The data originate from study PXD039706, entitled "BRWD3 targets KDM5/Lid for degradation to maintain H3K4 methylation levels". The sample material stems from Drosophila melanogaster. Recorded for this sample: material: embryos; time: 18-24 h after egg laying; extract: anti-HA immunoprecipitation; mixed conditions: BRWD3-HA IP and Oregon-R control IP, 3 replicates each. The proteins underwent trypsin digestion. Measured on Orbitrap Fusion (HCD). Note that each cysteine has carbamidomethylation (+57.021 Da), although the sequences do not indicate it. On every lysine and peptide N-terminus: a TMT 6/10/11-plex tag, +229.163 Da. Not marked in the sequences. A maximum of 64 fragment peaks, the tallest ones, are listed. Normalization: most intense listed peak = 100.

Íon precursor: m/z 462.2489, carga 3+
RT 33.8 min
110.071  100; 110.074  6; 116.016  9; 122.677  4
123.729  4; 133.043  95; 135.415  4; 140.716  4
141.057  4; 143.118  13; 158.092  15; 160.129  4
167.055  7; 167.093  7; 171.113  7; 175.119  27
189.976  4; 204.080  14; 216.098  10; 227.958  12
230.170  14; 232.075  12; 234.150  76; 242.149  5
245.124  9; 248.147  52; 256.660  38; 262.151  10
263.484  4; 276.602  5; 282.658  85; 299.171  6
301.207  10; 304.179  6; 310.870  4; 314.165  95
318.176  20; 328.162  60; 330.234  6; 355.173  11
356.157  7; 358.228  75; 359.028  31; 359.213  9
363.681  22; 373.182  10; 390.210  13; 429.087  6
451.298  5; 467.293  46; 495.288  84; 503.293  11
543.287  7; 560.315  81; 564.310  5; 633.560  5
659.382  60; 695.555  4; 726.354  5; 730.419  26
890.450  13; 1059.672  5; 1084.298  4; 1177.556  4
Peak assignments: 175.12 y(1)+; 262.15 y(2)+; 390.21 y(3)+; 503.29 y(4)+; 560.32 y(5)+; 659.38 y(6)+; 730.42 y(7)+; 890.45 y(8)+; 301.21 b(1)+; 358.23 b(2)+; 495.29 b(3)+; 248.15 b(3)++; 328.16 b(4)++; 726.35 b(5)+; 363.68 b(5)++; 158.09 y(1)-NH3+; 245.12 y(2)-NH3+; 373.18 y(3)-NH3+; 543.29 y(5)-NH3+; 330.23 a(2)+; 467.29 a(3)+; 143.12 int AV-CO; 171.11 int AV; 204.08 int CA-CO; 216.10 int QS; 232.08 int CA; 242.15 int IQ; 299.17 int GIQ; 110.07 imm H; 133.04 imm C(cam); 230.17 intact tag
Assignment: AGHCAVGIQSR
Confidence: 0.99
PTMs: only the fixed ones | Calculated monoisotopic mass: 1383.7244 Da | Precursor error: +0.3 ppm | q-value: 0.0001 | From protein: Host cell factor (Hcf, Q9V4C8) | Protein's organism: Drosophila melanogaster